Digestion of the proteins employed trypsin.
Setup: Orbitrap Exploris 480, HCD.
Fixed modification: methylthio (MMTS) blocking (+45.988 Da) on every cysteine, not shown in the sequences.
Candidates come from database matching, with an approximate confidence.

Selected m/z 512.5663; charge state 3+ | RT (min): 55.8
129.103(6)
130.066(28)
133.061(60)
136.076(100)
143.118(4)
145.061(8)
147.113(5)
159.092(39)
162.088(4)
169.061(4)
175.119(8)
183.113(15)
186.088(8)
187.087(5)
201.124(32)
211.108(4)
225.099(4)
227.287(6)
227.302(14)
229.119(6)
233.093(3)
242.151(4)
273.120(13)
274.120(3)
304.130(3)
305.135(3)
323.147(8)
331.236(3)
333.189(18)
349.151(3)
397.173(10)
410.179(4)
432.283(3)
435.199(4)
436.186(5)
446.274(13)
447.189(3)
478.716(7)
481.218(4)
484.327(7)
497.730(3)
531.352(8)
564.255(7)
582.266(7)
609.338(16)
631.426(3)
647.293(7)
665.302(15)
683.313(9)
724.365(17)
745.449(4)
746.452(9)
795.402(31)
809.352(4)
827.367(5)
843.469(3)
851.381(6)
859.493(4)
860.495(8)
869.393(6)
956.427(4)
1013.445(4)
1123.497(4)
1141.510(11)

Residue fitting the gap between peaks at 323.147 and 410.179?
It works out to 87.032, which fits serine (S) (residue mass 87.032).

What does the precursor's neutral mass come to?
It comes to 1534.677 Da, via (m/z − 1.00728) × 3.

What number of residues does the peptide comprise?
The peptide has 15 residues.

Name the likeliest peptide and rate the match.
NAHSATTWSGQYVGG
Reliability: 0.99

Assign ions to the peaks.
mz,ion
136.08,immonium Y
133.06,y2
159.09,immonium W
665.30,b7-H2O
273.12,int. SGQ
1141.51,b11
683.31,b7
186.09,b2
145.06,int. SG
323.15,b3
582.27,b6
478.72,b9^2
564.26,b6-H2O
869.39,b8
851.38,b8-H2O
436.19,int. SGQY
410.18,b4
1013.45,b10
169.06,b2-NH3
435.20,b8^2
225.10,int. HS
956.43,b9
481.22,b5
1123.50,b11-H2O
305.14,b3-H2O
274.12,int. WS
349.15,int. GQY

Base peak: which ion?
The peak at m/z 136.076 is the ion immonium Y, which here means the immonium ion of tyrosine.

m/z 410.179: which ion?
The ion b4 gives the peak at m/z 410.179; it corresponds to the first 4 residues (NAHS), charge 1+.